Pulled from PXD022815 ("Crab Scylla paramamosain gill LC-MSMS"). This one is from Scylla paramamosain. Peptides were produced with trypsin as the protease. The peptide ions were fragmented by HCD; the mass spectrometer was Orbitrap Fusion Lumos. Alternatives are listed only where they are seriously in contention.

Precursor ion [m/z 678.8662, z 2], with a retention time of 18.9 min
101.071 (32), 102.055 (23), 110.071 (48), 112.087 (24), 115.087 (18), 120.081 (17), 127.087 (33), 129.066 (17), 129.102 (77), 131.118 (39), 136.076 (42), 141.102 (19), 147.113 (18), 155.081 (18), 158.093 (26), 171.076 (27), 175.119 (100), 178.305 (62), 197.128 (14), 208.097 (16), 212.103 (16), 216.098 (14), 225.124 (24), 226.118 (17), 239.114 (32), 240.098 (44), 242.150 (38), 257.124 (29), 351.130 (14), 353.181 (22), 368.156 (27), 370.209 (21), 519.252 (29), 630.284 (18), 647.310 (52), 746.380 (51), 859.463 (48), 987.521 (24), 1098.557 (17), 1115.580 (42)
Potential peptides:
1. LQQQLVQSQER (0.99)
Modifications: none
Calculated monoisotopic mass: 1355.7157 Da
Intensity explained: 51%
Backbone bonds with an ion: 7 of 10
Source protein: Nucleoprotein TPR (O3P69_002003, A0AAW0V4E7)
Species: Scylla paramamosain
Order not fixed by the main ion series: L1-Q2, S8-E10
Assigned peaks: imm Q (101.071), imm E (102.055), imm R-NH3 (112.087), y(1)-NH3 (158.093), y(1) (175.119), int QS (216.098), b(2)-NH3 (225.124), b(2) (242.150), int QQ (257.124), b(3)-NH3 (353.181), b(3) (370.209), y(4) (519.252), y(5)-NH3 (630.284), y(5) (647.310), y(6) (746.380), y(7) (859.463), y(8) (987.521), y(9)-NH3 (1098.557), y(9) (1115.580)